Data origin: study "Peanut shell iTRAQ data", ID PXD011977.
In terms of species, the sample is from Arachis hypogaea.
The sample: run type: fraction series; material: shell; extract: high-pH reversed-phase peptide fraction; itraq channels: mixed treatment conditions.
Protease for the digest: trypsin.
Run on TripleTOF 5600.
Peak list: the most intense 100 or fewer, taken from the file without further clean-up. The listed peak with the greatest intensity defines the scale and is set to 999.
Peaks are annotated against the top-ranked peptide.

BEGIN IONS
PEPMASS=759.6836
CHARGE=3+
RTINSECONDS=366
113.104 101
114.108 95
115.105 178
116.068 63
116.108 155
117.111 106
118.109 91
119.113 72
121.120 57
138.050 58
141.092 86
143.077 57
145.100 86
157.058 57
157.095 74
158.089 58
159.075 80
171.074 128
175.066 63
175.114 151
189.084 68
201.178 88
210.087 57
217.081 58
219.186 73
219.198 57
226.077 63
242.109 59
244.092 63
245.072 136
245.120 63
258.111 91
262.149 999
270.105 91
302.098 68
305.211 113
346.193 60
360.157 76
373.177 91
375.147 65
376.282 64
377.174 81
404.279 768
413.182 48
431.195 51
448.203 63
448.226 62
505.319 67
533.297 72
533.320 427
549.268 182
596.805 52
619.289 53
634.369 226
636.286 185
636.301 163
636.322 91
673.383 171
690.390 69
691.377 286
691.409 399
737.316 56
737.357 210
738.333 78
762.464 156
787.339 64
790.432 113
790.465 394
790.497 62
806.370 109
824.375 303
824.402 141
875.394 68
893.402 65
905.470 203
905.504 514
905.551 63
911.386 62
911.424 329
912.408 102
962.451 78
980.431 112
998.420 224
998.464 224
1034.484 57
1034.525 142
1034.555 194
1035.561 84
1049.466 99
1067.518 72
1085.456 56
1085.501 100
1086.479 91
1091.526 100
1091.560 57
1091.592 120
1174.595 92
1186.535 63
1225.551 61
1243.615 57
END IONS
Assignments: y2 = 262.149, y3 = 377.174, y5 = 549.268, y6 = 636.301, y7 = 737.357, y8 = 824.375, y9 = 911.424, y10 = 998.420, y11 = 1085.456, y12 = 1186.535, b1 = 404.279, b2 = 533.320, b3 = 634.369, b5 = 790.465, b6 = 905.504, b7 = 1034.525, b8 = 1091.560, y2-NH3 = 245.120, y3-NH3 = 360.157, y4-NH3 = 431.195, y8-H2O = 806.370, y9-H2O = 893.402, y10-H2O = 980.431, y13-H2O = 1225.551, b4-H2O = 673.383, b9-H2O = 1174.595, a1 = 376.282, a2 = 505.319, a5 = 762.464, TG internal = 159.075, DEG internal = 302.098, intact tag = 305.211, tag reporter = 113.104, tag reporter = 114.108, tag reporter = 115.105, tag reporter = 116.108, tag reporter = 117.111, tag reporter = 118.109, tag reporter = 119.113, tag reporter = 121.120
Call: [iTRAQ8plex]-VETGVDEGTSSSSTSTADSR (prob. 0.99)
Modifications: an iTRAQ 8-plex tag on the N-terminus | Elemental formula: C82[13C]7H149N26[15N]O42 | Calculated mass: 2276.0559 Da | Share of listed intensity explained: 56% | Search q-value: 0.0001 | Neutral mass: 2276.029 Da